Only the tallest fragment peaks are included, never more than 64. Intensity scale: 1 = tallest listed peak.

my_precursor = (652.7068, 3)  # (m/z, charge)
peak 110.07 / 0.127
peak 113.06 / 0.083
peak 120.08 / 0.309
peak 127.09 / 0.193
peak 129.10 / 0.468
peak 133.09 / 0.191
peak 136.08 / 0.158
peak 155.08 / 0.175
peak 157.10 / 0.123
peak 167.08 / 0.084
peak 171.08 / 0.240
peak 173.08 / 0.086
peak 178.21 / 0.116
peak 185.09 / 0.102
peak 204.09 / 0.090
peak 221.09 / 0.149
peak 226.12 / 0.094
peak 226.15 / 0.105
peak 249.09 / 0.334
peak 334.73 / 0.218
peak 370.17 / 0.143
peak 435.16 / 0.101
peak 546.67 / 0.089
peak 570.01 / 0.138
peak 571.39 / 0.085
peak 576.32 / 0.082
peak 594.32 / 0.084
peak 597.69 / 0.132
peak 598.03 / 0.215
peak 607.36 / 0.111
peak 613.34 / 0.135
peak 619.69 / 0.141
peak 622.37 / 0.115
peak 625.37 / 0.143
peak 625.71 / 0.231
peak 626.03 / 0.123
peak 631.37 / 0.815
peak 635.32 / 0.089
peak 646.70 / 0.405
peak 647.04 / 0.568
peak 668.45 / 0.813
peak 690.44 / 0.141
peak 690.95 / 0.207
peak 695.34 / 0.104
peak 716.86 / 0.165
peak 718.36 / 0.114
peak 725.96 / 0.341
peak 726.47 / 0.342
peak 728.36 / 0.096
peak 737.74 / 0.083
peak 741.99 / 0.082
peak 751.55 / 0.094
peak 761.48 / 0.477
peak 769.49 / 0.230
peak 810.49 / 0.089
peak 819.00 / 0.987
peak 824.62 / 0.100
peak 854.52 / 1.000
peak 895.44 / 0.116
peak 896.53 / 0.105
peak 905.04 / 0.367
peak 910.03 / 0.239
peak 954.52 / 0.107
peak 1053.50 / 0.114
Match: M(ox)TADAAKRLNVTPLARIV (99%)
Modifications: oxidation on M1; Error: -0.0 ppm; Source protein: Acetyl-CoA acetyltransferase, mitochondrial (ACAT1, P24752); Protein's organism: Homo sapiens; Observed mass: 1955.099 Da; Order taken from the database: K7-V11, L14-V18
Annotation:
peak 110.07 / 0.127 "n/a"
peak 113.06 / 0.083 "n/a"
peak 120.08 / 0.309 "n/a"
peak 127.09 / 0.193 "n/a"
peak 129.10 / 0.468 "n/a"
peak 133.09 / 0.191 "n/a"
peak 136.08 / 0.158 "n/a"
peak 155.08 / 0.175 "n/a"
peak 157.10 / 0.123 "n/a"
peak 167.08 / 0.084 "n/a"
peak 171.08 / 0.240 "n/a"
peak 173.08 / 0.086 "n/a"
peak 178.21 / 0.116 "n/a"
peak 185.09 / 0.102 "b2-64"
peak 204.09 / 0.090 "n/a"
peak 221.09 / 0.149 "a2"
peak 226.12 / 0.094 "n/a"
peak 226.15 / 0.105 "n/a"
peak 249.09 / 0.334 "b2"
peak 334.73 / 0.218 "y6^2"
peak 370.17 / 0.143 "n/a"
peak 435.16 / 0.101 "b4"
peak 546.67 / 0.089 "n/a"
peak 570.01 / 0.138 "y16^3"
peak 571.39 / 0.085 "y5"
peak 576.32 / 0.082 "n/a"
peak 594.32 / 0.084 "b11^2"
peak 597.69 / 0.132 "n/a"
peak 598.03 / 0.215 "n/a"
peak 607.36 / 0.111 "n/a"
peak 613.34 / 0.135 "n/a"
peak 619.69 / 0.141 "n/a"
peak 622.37 / 0.115 "n/a"
peak 625.37 / 0.143 "n/a"
peak 625.71 / 0.231 "n/a"
peak 626.03 / 0.123 "n/a"
peak 631.37 / 0.815 "prec-64^3"
peak 635.32 / 0.089 "n/a"
peak 646.70 / 0.405 "prec-18^3"
peak 647.04 / 0.568 "prec-18^3 iso1"
peak 668.45 / 0.813 "y6"
peak 690.44 / 0.141 "y12^2"
peak 690.95 / 0.207 "y12^2 iso1"
peak 695.34 / 0.104 "n/a"
peak 716.86 / 0.165 "n/a"
peak 718.36 / 0.114 "n/a"
peak 725.96 / 0.341 "y13^2"
peak 726.47 / 0.342 "y13^2 iso1"
peak 728.36 / 0.096 "n/a"
peak 737.74 / 0.083 "n/a"
peak 741.99 / 0.082 "n/a"
peak 751.55 / 0.094 "n/a"
peak 761.48 / 0.477 "y14^2"
peak 769.49 / 0.230 "y7"
peak 810.49 / 0.089 "y15-17^2"
peak 819.00 / 0.987 "y15^2"
peak 824.62 / 0.100 "n/a"
peak 854.52 / 1.000 "y16^2"
peak 895.44 / 0.116 "n/a"
peak 896.53 / 0.105 "y17-17^2"
peak 905.04 / 0.367 "y17^2"
peak 910.03 / 0.239 "n/a"
peak 954.52 / 0.107 "n/a"
peak 1053.50 / 0.114 "n/a"

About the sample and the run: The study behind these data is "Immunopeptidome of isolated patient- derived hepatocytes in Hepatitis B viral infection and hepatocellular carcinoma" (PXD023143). The analysed material came from Homo sapiens. The sample: extract: HLA-I bound peptides (immunoprecipitation). The workflow contained no protease digestion step. Instrument: Orbitrap Fusion Lumos, HCD.